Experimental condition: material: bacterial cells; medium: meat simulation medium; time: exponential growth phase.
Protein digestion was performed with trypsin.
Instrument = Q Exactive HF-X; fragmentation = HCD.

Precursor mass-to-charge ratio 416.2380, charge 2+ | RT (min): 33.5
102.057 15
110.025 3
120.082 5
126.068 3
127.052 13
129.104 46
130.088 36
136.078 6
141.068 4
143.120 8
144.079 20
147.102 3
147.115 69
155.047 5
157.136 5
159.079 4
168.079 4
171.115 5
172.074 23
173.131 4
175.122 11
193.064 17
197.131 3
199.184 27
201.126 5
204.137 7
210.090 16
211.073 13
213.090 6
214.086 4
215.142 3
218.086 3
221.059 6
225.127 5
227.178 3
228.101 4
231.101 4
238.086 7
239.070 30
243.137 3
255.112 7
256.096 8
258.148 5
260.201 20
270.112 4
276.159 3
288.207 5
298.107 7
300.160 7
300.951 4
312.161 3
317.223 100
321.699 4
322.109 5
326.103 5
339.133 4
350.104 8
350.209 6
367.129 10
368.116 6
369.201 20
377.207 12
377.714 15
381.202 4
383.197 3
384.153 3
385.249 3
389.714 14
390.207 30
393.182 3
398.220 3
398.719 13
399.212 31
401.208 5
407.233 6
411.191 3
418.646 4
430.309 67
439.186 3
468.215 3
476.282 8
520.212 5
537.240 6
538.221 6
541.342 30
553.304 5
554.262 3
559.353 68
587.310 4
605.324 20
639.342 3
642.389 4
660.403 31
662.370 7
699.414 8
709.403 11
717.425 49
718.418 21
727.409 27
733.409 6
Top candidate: NGTELGLK (prob. 99%)
Chemical formula: C35H62N10O13
Precursor error: +14.0 ppm
Share of listed intensity explained: 55%
Protein: Adenylate kinase (adk, A0A1D2KD15)
Position in protein: 41-48
Taxon: Brochothrix thermosphacta
Fragment assignments: y3 317.223, y1 147.115, y5 559.353, y4 430.309, y7 717.425, y1-H2O 129.104, y1-NH3 130.088, y6 660.403, y5-H2O 541.342, b2 172.074, a2 144.079, y2 260.201, imm(E) 102.057, y7-H2O 699.414, b3-NH3 256.096, int(LG-CO) 143.120, int(ELG) 300.160, b3-H2O 255.112, y7-H2O²⁺ 350.209, int(TE-H2O) 213.090, precursor-H2O²⁺ 407.233, int(LG) 171.115, b2-NH3 155.047, int(GTEL) 401.208, int(EL-H2O) 225.127, int(TE) 231.101, y6-H2O²⁺ 321.699, y6-H2O 642.389, int(GT-H2O) 141.068, int(GT) 159.079, int(EL) 243.137, b6-H2O 554.262, int(EL-CO) 215.142, b4-H2O 384.153